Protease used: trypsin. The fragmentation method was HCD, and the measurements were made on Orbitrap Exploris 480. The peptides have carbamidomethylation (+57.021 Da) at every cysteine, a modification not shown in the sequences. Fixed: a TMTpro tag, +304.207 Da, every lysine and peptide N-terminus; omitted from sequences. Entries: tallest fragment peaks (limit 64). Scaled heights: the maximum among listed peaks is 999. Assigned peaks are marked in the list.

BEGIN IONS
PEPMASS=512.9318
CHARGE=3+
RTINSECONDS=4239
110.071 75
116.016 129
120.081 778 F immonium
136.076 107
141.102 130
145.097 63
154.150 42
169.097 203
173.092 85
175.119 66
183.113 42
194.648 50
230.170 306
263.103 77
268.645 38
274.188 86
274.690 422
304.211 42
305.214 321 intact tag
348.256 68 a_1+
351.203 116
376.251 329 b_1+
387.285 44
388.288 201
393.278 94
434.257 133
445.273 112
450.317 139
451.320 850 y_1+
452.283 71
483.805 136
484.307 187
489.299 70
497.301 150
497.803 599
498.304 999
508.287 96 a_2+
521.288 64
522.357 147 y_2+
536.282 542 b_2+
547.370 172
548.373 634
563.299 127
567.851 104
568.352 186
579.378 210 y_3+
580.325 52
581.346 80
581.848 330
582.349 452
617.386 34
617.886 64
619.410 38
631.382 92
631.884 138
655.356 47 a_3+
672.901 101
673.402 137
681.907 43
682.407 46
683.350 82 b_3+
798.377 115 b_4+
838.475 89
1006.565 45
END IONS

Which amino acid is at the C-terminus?
Residue: lysine (K).

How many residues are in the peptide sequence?
A total of 8 residues.

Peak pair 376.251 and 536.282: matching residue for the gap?
The two peaks differ by 160.031; this matches cysteine (C) with carbamidomethylation, residue mass 160.031.

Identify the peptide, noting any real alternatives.
1. ACFDCGAK | near certain, 99%